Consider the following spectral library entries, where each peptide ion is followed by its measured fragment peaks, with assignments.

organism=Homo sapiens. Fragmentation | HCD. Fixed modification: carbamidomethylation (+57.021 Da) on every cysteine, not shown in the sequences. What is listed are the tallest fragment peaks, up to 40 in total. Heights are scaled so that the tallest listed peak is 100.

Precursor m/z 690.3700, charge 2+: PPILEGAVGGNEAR
```
(110.072, 40)
(120.081, 31)
(129.103, 42)
(130.086, 22)
(133.044, 23)
(136.076, 50)
(147.113, 30)
(156.077, 51)
(173.129, 23)
(175.119, 37) y1
(183.150, 67)
(211.145, 50)
(213.099, 42)
(215.139, 23)
(246.157, 45) y2
(307.144, 63)
(308.161, 27)
(308.199, 43) b3
(325.188, 24)
(360.166, 43)
(421.282, 32) b4
(470.208, 22)
(550.326, 29) b5
(603.285, 51) y6
(607.321, 58)
(633.304, 48)
(641.842, 35) y13++
(681.809, 29)
(702.352, 35) y7
(704.308, 43)
(774.318, 42)
(803.373, 27)
(830.414, 92) y9
(910.450, 22)
(940.435, 37)
(959.454, 100) y10
(1055.465, 57)
(1072.542, 85) y11
(1185.622, 30) y12
(1282.684, 42) y13
```
Estimated probability: 99%

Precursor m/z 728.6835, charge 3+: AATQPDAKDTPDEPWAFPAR
```
(129.102, 37)
(143.082, 34) b2
(147.113, 15)
(175.119, 23) y1
(200.140, 15) internal AK
(212.103, 17) internal TQ-H2O
(213.087, 25) internal PD
(226.119, 22) b3-H2O
(230.114, 57) internal TQ
(243.145, 24)
(244.129, 22) b3
(244.166, 45)
(256.144, 15) internal PW-CO
(260.070, 25)
(282.145, 12)
(284.124, 21) internal PDA
(284.139, 16) internal PW
(326.182, 19) y3-NH3
(343.209, 40) y3
(354.177, 28) b4-H2O
(357.177, 14)
(373.154, 42)
(412.219, 22) internal PDAK
(422.727, 33) y7++
(490.277, 41) y4
(527.247, 19) internal PDAKD
(561.315, 79) y5
(610.284, 12)
(628.293, 31) internal PDAKDT
(747.394, 59) y6
(765.375, 16) y13++
(801.394, 13)
(840.374, 13)
(844.447, 100) y7
(906.933, 43) y16++
(969.416, 31)
(973.489, 29) y8
(1185.568, 78) y10
(1286.613, 26) y11
(1401.643, 42) y12
```
Estimated probability: 99%

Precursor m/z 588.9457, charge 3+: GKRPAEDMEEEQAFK
```
(102.056, 44) imm. E
(104.053, 42) imm. M
(120.081, 29) imm. F
(129.103, 64) y1-H2O
(130.087, 28) y1-NH3
(136.076, 19)
(141.102, 24)
(147.113, 44) y1
(169.097, 31) b2-NH3
(175.119, 27)
(214.156, 17)
(219.080, 17)
(265.119, 17)
(294.182, 44) y2
(342.225, 26) b3
(365.219, 37) y3
(377.696, 87) b7++
(405.217, 91)
(443.219, 39) b8++
(489.218, 20)
(493.277, 20) y4
(507.738, 18) b9++
(523.742, 35)
(526.803, 33)
(572.260, 16) b10++
(579.772, 21)
(616.313, 17)
(622.321, 43) y5
(639.359, 37) b6
(646.790, 17)
(664.330, 34)
(733.353, 18) y6-H2O
(751.363, 81) y6
(754.385, 100) b7
(768.350, 28)
(825.862, 26)
(862.395, 26) y7-H2O
(880.406, 70) y7
(885.440, 20)
(1046.476, 22)
```
Estimated probability: 99%

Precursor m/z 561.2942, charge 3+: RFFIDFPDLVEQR
```
(113.749, 4)
(120.082, 25) imm. F
(175.119, 7) y1
(208.087, 6)
(213.087, 16) internal PD
(267.009, 6)
(303.178, 13) y2
(304.834, 6)
(310.975, 6)
(311.019, 6)
(355.914, 6)
(358.612, 6)
(364.104, 6)
(370.997, 7)
(406.605, 6)
(415.840, 7)
(428.732, 15) y7++
(432.221, 14) y3
(433.122, 7)
(496.994, 7)
(531.292, 24) y4
(553.282, 7)
(557.306, 7)
(632.595, 8)
(644.370, 21) y5
(679.354, 100) b5
(759.402, 33) y6
(826.426, 43) b6
(828.416, 9)
(856.451, 30) y7
(923.001, 8)
(1038.498, 15) b8
(1039.522, 10)
```
Estimated probability: 99%